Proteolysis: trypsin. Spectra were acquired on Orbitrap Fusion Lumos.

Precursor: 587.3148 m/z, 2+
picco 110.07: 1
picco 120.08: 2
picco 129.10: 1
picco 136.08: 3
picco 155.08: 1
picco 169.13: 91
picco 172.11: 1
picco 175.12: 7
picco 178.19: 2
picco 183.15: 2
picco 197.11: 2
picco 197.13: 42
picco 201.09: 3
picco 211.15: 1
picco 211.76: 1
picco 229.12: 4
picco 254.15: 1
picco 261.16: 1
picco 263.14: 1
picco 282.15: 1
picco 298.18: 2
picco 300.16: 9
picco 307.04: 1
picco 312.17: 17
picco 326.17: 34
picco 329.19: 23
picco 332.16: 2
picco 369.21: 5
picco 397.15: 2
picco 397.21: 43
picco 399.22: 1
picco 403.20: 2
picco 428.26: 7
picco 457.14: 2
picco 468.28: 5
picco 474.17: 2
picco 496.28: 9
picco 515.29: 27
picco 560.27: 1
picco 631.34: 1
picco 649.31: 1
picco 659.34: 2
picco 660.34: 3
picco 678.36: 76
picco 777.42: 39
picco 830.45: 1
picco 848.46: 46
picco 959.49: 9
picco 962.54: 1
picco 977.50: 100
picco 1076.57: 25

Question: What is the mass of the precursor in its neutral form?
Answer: Using (m/z − 1.00728) × 2, the mass is 1172.615 Da.

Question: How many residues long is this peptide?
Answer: The peptide is 11 residues long.

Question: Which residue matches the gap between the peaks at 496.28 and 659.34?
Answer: Between the peaks lies a gap of 163.06, matching tyrosine (Y), for which the residue mass is 163.06.

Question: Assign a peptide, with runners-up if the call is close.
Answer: PVEAVYSVPGR
Est. probability: 99%
Close rivals: nothing close

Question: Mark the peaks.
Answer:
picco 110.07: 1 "?"
picco 120.08: 2 "?"
picco 129.10: 1 "?"
picco 136.08: 3 "imm. Y"
picco 155.08: 1 "int. PG"
picco 169.13: 91 "a2"
picco 172.11: 1 "?"
picco 175.12: 7 "y1"
picco 178.19: 2 "?"
picco 183.15: 2 "?"
picco 197.11: 2 "?"
picco 197.13: 42 "b2"
picco 201.09: 3 "int. EA"
picco 211.15: 1 "?"
picco 211.76: 1 "?"
picco 229.12: 4 "int. VE"
picco 254.15: 1 "int. VPG"
picco 261.16: 1 "?"
picco 263.14: 1 "int. VY"
picco 282.15: 1 "?"
picco 298.18: 2 "a3"
picco 300.16: 9 "int. VEA"
picco 307.04: 1 "?"
picco 312.17: 17 "y3-NH3"
picco 326.17: 34 "b3"
picco 329.19: 23 "y3"
picco 332.16: 2 "?"
picco 369.21: 5 "a4"
picco 397.15: 2 "?"
picco 397.21: 43 "b4"
picco 399.22: 1 "int. VEAV"
picco 403.20: 2 "?"
picco 428.26: 7 "y4"
picco 457.14: 2 "?"
picco 468.28: 5 "a5"
picco 474.17: 2 "?"
picco 496.28: 9 "b5"
picco 515.29: 27 "y5"
picco 560.27: 1 "?"
picco 631.34: 1 "?"
picco 649.31: 1 "?"
picco 659.34: 2 "b6"
picco 660.34: 3 "y6-H2O"
picco 678.36: 76 "y6"
picco 777.42: 39 "y7"
picco 830.45: 1 "y8-H2O"
picco 848.46: 46 "y8"
picco 959.49: 9 "y9-H2O"
picco 962.54: 1 "?"
picco 977.50: 100 "y9"
picco 1076.57: 25 "y10"